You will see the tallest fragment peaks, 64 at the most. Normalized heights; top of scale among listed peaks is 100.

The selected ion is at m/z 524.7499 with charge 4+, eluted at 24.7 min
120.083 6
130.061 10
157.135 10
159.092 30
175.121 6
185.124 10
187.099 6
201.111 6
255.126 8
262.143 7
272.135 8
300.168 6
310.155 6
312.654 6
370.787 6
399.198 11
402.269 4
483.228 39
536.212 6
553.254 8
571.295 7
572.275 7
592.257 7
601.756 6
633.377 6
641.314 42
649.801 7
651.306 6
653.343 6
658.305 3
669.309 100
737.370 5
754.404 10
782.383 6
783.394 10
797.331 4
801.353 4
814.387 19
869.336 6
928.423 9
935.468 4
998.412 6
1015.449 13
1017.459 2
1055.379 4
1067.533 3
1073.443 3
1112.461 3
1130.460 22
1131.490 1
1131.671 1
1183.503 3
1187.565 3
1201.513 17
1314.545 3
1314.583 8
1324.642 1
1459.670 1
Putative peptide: RDPNWILADSNDQTAHDK [0.99]
Formula: C88H134N28O32; Calculated mass: 2094.9719 Da; Mass error: -0.7 ppm; Backbone bonds with an ion: 10 of 17; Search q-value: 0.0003; Residues the ladder does not order: R1-D2, P3-N4, N11-A15, D17-K18
Fragment assignments:
120.083 6 ?
130.061 10 ?
157.135 10 ?
159.092 30 W immonium
175.121 6 ?
185.124 10 ?
187.099 6 ?
201.111 6 ?
255.126 8 ?
262.143 7 y2
272.135 8 b2
300.168 6 internal WI
310.155 6 ?
312.654 6 ?
370.787 6 ?
399.198 11 y3
402.269 4 ?
483.228 39 b4
536.212 6 ?
553.254 8 ?
571.295 7 ?
572.275 7 ?
592.257 7 y11-H2O++
601.756 6 ?
633.377 6 ?
641.314 42 a5
649.801 7 ?
651.306 6 b5-H2O
653.343 6 ?
658.305 3 ?
669.309 100 b5
737.370 5 ?
754.404 10 ?
782.383 6 b6
783.394 10 ?
797.331 4 y7-NH3
801.353 4 ?
814.387 19 ?
869.336 6 ?
928.423 9 y8
935.468 4 ?
998.412 6 y9-NH3
1015.449 13 y9
1017.459 2 ?
1055.379 4 ?
1067.533 3 ?
1073.443 3 ?
1112.461 3 y10-H2O
1130.460 22 y10
1131.490 1 ?
1131.671 1 ?
1183.503 3 y11-H2O
1187.565 3 ?
1201.513 17 y11
1314.545 3 ?
1314.583 8 y12
1324.642 1 ?
1459.670 1 ?

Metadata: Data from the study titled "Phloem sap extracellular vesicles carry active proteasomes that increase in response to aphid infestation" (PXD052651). The specimen is from Cucumis melo var. momordica. Phloem sap EVs purified, processed by automated SP3 on carboxylate magnetic beads, trypsin digested; nanoLC C18 60 min gradient on TripleTOF 6600plus, data-dependent acquisition. Conditions of this sample: material: phloem sap extracellular vesicles. For digestion, trypsin was used. Spectra from TripleTOF 5600.